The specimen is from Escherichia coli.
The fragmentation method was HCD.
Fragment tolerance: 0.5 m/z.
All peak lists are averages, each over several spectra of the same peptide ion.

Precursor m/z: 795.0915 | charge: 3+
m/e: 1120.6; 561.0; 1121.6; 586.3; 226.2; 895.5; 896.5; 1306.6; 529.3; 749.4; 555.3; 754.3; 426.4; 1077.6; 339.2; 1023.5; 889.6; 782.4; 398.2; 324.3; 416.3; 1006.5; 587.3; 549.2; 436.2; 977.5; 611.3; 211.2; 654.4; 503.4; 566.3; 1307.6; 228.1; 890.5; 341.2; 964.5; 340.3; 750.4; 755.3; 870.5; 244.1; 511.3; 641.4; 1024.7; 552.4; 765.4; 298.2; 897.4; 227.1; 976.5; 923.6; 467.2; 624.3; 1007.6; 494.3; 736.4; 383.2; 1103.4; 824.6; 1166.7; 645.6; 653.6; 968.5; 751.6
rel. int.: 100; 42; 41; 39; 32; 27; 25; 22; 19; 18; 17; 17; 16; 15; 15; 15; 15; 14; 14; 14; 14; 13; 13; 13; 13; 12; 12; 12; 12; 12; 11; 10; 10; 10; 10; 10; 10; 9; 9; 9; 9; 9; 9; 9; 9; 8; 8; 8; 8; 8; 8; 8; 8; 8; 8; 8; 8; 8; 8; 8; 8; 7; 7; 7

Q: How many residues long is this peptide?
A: Length: 21 residues.

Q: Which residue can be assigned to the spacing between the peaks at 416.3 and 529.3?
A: Delta = 113.0; match: leucine or isoleucine (L/I) (residue mass 113.1).

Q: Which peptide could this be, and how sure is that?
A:
#1 TAQDLPQPLLWPQL[Label:13C(6)]QVSEGEK | 0.99

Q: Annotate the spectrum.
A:
1120.6 → y10
561.0 → y10 2+
1121.6 → y10 isotope
895.5 → y8
1306.6 → y11
529.3 → b5
754.3 → b7
1077.6 → b10
1023.5 → y9
398.2 → b4-H2O
416.3 → b4
1006.5 → y9-NH3
549.2 → y5
1307.6 → y11 isotope
964.5 → b9
755.3 → b7 isotope
870.5 → y15-H2O 2+
511.3 → b5-H2O
1024.7 → y9 isotope
1007.6 → y9-NH3 isotope
645.6 → y11-NH3 2+
653.6 → y11 2+

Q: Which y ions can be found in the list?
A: y5, y8, y9, y10 and y11.

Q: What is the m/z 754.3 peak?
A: The peak at m/z 754.3 is b7: the first 7 residues (TAQDLPQ), charge 1+.

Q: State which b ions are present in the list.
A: b4, b5, b7, b9 and b10.